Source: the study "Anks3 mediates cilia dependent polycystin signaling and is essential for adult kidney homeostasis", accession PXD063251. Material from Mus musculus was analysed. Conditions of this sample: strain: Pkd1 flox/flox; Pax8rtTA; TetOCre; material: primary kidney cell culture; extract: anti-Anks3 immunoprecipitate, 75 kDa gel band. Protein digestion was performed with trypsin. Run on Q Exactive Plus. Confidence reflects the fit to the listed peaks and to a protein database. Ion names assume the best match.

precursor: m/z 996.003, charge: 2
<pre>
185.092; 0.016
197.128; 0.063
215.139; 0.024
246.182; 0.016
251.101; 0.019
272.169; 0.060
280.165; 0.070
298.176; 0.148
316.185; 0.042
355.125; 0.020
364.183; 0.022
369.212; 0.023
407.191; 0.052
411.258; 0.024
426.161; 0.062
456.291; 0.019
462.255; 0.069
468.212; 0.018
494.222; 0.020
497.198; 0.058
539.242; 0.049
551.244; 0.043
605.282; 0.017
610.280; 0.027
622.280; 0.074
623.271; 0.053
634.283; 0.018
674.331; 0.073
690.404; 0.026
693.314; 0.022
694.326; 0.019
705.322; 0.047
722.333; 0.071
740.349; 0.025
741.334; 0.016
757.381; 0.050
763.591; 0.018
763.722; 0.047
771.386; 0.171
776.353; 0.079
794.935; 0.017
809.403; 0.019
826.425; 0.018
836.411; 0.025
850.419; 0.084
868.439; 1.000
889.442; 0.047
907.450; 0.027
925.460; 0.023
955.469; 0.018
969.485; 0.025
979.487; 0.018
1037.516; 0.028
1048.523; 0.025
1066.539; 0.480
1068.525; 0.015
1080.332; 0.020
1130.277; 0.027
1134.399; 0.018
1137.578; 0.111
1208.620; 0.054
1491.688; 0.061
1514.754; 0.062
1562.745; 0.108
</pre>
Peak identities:
ion	m/z
y2	246.182
y4	462.255
y6	674.331
y7	771.386
y8	868.439
y9	969.485
y10	1066.539
y11	1137.578
y12	1208.620
y15	1491.688
y16	1562.745
b2	215.139
b3	316.185
b10	925.460
y8-H2O	850.419
y10-H2O	1048.523
b2-H2O	197.128
b3-H2O	298.176
b4-H2O	411.258
b9-H2O	836.411
b10-H2O	907.450
internal AN(-nh3)GE	355.125
internal PPPD	407.191
internal PPPDS	494.222
Assignment: LTTLAN(-nh3)GEAAPTPPPDSEVK [0.70] or anything else [0.30]
Measured neutral mass: 1989.991 Da